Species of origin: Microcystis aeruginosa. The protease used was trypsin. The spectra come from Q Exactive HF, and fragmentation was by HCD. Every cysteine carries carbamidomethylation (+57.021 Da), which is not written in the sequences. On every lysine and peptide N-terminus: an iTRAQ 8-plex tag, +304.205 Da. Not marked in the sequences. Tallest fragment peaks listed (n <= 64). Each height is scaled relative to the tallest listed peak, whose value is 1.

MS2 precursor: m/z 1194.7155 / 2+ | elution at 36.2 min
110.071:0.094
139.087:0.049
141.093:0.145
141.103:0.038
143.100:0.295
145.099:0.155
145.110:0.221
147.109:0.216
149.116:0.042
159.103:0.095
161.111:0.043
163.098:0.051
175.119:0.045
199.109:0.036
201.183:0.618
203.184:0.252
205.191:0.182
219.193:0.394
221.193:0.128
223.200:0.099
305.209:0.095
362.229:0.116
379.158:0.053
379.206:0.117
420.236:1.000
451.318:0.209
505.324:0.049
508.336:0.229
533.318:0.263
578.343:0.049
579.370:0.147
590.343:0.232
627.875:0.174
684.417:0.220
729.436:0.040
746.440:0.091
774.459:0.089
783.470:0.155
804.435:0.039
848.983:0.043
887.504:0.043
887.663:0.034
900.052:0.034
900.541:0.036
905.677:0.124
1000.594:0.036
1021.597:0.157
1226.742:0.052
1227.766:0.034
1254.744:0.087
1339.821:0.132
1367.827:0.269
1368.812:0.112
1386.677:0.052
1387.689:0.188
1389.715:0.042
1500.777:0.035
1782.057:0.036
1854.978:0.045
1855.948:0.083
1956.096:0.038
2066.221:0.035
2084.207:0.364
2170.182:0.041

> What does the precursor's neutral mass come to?
Neutral mass: 2387.416 Da; formula: (m/z − 1.00728) × 2.

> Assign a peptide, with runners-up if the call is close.
GIDRPAIGAVLPTMLAGK
Probability correct: 0.99

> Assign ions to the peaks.
intact tag	305.209
b1	362.229
y1	451.318
y2	508.336
b9(2+)	578.343
y3	579.370
b3	590.343
b10(2+)	627.875
b11(2+)	684.417
y12-NH3(2+)	729.436
b4	746.440
b13-H2O(2+)	774.459
b13(2+)	783.470
b14(2+)	848.983
y15(2+)	900.052
y7	1021.597
a10	1226.742
b10	1254.744
b11	1367.827
y15-NH3	1782.057

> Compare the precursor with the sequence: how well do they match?
Taking 1194.7165 as the calculated m/z, the error equals -0.8 ppm.